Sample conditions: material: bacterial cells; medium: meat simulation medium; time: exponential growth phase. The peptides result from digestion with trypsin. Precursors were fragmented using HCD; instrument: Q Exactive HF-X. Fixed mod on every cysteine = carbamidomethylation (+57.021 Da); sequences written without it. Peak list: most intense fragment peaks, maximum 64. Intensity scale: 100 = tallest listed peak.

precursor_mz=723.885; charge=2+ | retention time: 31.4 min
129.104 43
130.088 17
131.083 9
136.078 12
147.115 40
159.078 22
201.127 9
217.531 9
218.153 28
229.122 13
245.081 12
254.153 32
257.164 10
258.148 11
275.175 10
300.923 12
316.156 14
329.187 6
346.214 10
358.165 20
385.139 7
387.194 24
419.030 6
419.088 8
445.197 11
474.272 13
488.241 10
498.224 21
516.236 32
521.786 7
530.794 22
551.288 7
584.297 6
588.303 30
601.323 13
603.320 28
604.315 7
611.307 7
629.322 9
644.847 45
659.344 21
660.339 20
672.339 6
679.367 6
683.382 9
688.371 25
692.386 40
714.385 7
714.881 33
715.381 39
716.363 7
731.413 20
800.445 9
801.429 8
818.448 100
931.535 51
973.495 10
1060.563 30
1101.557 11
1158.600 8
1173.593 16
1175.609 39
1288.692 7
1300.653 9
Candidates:
1. ASLDEISKEQQAK - secure
Elemental formula: C60H103N17O24
Theoretical neutral mass: 1445.7362 Da
Protein's organism: Carnobacterium divergens
Precursor neutral mass: 1445.755 Da
Annotation:
129.104 43 y1-H2O
130.088 17 y1-NH3
131.083 9 a2
136.078 12 none
147.115 40 y1
159.078 22 b2
201.127 9 y2-NH3
217.531 9 none
218.153 28 y2
229.122 13 internal LD
245.081 12 internal DE
254.153 32 b3-H2O
257.164 10 none
258.148 11 internal KE
275.175 10 none
300.923 12 none
316.156 14 internal SLD
329.187 6 y3-NH3
346.214 10 y3
358.165 20 internal LDE
385.139 7 none
387.194 24 b4
419.030 6 none
419.088 8 none
445.197 11 internal SLDE
474.272 13 y4
488.241 10 a5
498.224 21 b5-H2O
516.236 32 b5
521.786 7 y9-H2O++
530.794 22 y9++
551.288 7 b10++
584.297 6 none
588.303 30 y10++
601.323 13 none
603.320 28 y5
604.315 7 none
611.307 7 b6-H2O
629.322 9 b6
644.847 45 y11++
659.344 21 none
660.339 20 none
672.339 6 none
679.367 6 y12-H2O++
683.382 9 none
688.371 25 y12++
692.386 40 none
714.385 7 y6-NH3
714.881 33 precursor-H2O++
715.381 39 precursor-NH3++
716.363 7 b7
731.413 20 y6
800.445 9 y7-H2O
801.429 8 y7-NH3
818.448 100 y7
931.535 51 y8
973.495 10 b9
1060.563 30 y9
1101.557 11 b10
1158.600 8 none
1173.593 16 none
1175.609 39 y10
1288.692 7 y11
1300.653 9 b12